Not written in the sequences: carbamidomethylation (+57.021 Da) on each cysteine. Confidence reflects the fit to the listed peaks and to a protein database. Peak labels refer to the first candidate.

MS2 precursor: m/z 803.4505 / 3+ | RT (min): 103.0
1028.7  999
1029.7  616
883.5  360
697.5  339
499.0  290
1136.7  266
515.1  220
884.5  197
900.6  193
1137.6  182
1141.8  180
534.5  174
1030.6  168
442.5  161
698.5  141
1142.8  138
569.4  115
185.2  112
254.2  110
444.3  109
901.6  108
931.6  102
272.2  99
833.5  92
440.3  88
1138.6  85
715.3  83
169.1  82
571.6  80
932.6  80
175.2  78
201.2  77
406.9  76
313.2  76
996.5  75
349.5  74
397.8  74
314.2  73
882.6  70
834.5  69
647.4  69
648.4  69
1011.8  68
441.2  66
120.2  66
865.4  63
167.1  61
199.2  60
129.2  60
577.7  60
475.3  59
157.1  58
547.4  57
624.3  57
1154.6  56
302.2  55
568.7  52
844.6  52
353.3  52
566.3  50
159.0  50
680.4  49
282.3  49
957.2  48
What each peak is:
* 120.2 = imm F
* 129.2 = y1-H2O
* 201.2 = a2
* 444.3 = b5
* 499.0 = b11 2+
* 515.1 = y9 2+
* 534.5 = b12 2+
* 571.6 = y10 2+
* 680.4 = y6-NH3
* 697.5 = y6
* 698.5 = y6 13C
* 715.3 = b8
* 844.6 = y7
* 865.4 = b10-H2O
* 883.5 = b10
* 884.5 = b10 13C
* 931.6 = y8
* 996.5 = b11
* 1028.7 = y9
* 1029.7 = y9 13C
* 1136.7 = b13-H2O
* 1137.6 = b13-H2O 13C
* 1141.8 = y10
* 1142.8 = y10 13C
* 1154.6 = b13
Leading candidate: MPGGTPSSPALASILPSFPALLRK
Estimated probability: 0.90
Other contenders: none
Molecular formula: C110H182N28O30S; Precursor mass error: -0.0 ppm; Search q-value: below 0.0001; Protein match: 3-hydroxyacyl-CoA dehydrogenase (MSMEG_5720, A0R465); Position in protein: 228-251

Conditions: Sampled organism(s): Mycolicibacterium smegmatis. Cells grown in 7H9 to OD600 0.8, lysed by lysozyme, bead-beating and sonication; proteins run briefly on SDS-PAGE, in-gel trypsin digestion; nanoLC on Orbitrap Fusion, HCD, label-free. Sample details: material: whole cells; medium: Middlebrook 7H9; time: mid-exponential phase (OD600 0.8); genotype: wild type. Cleavage enzyme: trypsin. The measurements were made on Orbitrap Fusion. Expect fragment mass errors of up to 0.5 m/z.